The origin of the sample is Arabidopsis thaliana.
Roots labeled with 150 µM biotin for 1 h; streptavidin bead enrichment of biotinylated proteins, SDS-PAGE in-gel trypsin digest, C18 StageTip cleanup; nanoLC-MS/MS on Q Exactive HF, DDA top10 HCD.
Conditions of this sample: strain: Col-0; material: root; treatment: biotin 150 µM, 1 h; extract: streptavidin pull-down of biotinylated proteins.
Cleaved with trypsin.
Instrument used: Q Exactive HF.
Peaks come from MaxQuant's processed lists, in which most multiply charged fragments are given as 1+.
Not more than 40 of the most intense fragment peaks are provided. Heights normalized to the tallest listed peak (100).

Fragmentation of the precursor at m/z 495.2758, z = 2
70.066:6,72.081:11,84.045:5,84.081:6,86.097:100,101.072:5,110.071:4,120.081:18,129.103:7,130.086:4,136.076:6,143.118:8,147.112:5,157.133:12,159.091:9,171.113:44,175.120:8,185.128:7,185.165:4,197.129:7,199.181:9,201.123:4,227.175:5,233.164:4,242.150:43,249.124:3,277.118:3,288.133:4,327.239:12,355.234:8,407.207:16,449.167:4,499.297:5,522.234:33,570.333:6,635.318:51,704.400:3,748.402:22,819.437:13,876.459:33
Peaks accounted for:
ion	m/z
Imm-L/I	86.10
a2	143.12
AL-CO internal	157.13
b2	171.11
y1	175.12
AL internal	185.13
LI-CO internal	199.18
LI internal	227.18
b3	242.15
a4	327.24
b4	355.23
y3	407.21
y4	522.23
y5	635.32
y6	748.40
y7	819.44
y8	876.46
Suggested sequence: LGALIDTMR (0.99)
Mods: none; Mass error: -0.5 ppm; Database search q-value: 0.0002